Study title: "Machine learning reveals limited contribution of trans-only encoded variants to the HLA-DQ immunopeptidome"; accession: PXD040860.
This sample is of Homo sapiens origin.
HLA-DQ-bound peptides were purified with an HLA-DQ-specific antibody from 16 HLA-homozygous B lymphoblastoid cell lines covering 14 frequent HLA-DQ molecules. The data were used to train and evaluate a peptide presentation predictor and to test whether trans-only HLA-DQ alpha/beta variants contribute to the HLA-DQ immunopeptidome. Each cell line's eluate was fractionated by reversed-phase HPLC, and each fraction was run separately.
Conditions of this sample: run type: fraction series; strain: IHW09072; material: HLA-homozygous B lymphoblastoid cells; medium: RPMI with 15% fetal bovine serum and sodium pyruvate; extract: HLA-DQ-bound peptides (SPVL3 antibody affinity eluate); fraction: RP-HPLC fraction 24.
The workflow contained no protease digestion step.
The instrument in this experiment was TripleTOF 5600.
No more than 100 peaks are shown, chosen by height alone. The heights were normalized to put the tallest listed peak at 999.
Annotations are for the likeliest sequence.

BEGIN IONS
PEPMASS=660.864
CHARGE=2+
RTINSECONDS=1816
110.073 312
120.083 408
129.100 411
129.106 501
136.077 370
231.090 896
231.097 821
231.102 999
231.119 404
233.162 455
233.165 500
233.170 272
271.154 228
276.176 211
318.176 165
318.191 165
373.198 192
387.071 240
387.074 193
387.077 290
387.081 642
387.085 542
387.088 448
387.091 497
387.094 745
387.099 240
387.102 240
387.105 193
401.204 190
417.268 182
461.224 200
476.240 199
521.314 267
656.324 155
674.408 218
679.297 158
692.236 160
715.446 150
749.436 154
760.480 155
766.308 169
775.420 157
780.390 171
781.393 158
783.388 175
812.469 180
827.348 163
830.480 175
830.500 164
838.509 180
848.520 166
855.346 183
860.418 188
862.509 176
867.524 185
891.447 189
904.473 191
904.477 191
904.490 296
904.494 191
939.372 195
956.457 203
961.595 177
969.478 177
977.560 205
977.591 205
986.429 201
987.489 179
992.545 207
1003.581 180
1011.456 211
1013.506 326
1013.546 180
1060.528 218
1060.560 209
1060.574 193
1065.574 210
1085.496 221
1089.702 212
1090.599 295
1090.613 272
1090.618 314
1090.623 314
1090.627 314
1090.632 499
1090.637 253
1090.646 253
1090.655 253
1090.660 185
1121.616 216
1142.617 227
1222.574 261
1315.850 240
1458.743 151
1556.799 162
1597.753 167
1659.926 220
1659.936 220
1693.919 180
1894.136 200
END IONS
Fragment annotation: 120.083 immonium F | 231.097 y2 | 233.165 a2 | 318.176 b3 | 715.446 b7 | 862.509 b8 | 904.477 y8 | 961.595 b9 | 1003.581 y9 | 1060.574 y10 | 1090.632 b10
Best match: IFGVIKGFVEPD
Chance of being right: 0.90
Mods: none
Elemental formula: C64H97N13O17
Calculated monoisotopic mass: 1319.7125 Da
Share of listed intensity explained: 13%
Bond coverage: 7 of 11
Taxon: Homo sapiens
Measured neutral mass: 1319.713 Da
Order not fixed by the main ion series: I1-F2, I5-G7, P11-D12